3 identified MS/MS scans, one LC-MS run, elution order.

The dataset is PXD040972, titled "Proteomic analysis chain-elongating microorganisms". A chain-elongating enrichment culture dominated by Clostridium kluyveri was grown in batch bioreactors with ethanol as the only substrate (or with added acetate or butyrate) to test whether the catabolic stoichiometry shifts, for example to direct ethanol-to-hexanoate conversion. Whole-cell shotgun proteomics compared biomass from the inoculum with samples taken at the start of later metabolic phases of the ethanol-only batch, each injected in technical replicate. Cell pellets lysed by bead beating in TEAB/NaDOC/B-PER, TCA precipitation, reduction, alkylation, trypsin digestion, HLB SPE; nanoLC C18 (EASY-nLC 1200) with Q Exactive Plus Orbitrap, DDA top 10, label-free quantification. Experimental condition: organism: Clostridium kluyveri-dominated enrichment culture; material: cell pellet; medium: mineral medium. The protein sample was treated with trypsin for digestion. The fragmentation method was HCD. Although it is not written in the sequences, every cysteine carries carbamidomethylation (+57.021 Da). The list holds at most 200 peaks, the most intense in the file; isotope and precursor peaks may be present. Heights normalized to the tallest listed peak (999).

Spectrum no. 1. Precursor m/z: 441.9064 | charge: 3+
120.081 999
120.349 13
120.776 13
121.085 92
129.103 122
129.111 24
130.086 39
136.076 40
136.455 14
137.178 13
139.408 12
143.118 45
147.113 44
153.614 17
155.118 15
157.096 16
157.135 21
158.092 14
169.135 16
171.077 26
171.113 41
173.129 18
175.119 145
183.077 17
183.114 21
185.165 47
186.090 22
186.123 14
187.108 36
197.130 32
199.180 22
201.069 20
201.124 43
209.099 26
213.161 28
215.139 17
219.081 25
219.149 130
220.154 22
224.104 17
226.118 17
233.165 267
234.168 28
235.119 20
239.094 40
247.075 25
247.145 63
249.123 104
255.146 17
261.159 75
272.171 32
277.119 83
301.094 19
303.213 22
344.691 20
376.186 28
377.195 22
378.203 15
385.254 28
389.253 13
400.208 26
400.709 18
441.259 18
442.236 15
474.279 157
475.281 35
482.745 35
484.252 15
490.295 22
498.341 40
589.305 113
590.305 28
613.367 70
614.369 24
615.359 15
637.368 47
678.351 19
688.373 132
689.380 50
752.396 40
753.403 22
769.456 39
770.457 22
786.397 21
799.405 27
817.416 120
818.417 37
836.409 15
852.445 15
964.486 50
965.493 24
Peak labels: 120.081 [immonium F] | 121.085 [immonium F iso1] | 158.092 [y1-NH3] | 175.119 [y1] | 185.165 [int LV-CO] | 213.161 [int LV] | 219.149 [int VF-CO] | 220.154 [int VF-CO iso1] | 233.165 [a2] | 234.168 [a2 iso1] | 247.145 [int VF] | 249.123 [int FE-CO] | 261.159 [b2] | 277.119 [int FE] | 303.213 [y2] | 344.691 [y6++] | 376.186 [int VFE] | 400.208 [y7-H2O++] | 400.709 [y7-H2O++ iso1] | 474.279 [y4] | 475.281 [y4 iso1] | 482.745 [y8++] | 589.305 [y5] | 590.305 [y5 iso1] | 688.373 [y6] | 689.380 [y6 iso1] | 799.405 [y7-H2O] | 817.416 [y7] | 818.417 [y7 iso1] | 964.486 [y8] | 965.493 [y8 iso1]
Top hit: FLVFEVN(+0.98)GNKR
Confidence in the match: very strong

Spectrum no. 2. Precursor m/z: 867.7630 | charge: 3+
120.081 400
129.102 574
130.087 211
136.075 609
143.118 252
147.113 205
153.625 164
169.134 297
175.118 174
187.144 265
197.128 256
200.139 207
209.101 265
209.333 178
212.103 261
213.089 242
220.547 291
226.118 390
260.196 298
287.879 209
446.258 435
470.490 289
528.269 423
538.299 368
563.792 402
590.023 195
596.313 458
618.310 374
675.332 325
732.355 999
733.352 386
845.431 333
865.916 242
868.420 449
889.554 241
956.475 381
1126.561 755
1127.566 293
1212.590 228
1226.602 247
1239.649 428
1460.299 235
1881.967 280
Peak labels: 129.102 [y1-H2O] | 130.087 [y1-NH3] | 136.075 [immonium Y] | 147.113 [y1] | 212.103 [int PN] | 226.118 [int PQ] | 260.196 [y2] | 446.258 [y4] | 528.269 [b9++] | 563.792 [b10++] | 596.313 [b5] | 618.310 [y6] | 675.332 [y7] | 732.355 [y8] | 845.431 [y9] | 956.475 [y10-NH3] | 1126.561 [b10] | 1127.566 [b10 iso1] | 1212.590 [y12-H2O] | 1239.649 [b11]
Top hit: VERPNPQYAALMQEQLGGGN(+0.98)GELK with an M+1 precursor
Confidence in the match: strong

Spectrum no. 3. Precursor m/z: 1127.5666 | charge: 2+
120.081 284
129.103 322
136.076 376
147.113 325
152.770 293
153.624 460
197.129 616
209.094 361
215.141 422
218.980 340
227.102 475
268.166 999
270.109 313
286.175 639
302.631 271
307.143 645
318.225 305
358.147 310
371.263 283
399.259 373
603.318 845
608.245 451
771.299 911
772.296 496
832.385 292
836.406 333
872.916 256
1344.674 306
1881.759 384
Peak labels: 129.103 [y1-H2O] | 136.076 [immonium Y] | 147.113 [y1] | 197.129 [b2-H2O] | 215.141 [b2] | 268.166 [b3-H2O] | 286.175 [b3] | 307.143 [y2] | 371.263 [a4] | 399.259 [b4] | 608.245 [y5] | 771.299 [y6] | 772.296 [y6 iso1]
Top hit: LTAILTNLQNTAQVYADDCK with an M+2 precursor
Confidence in the match: strong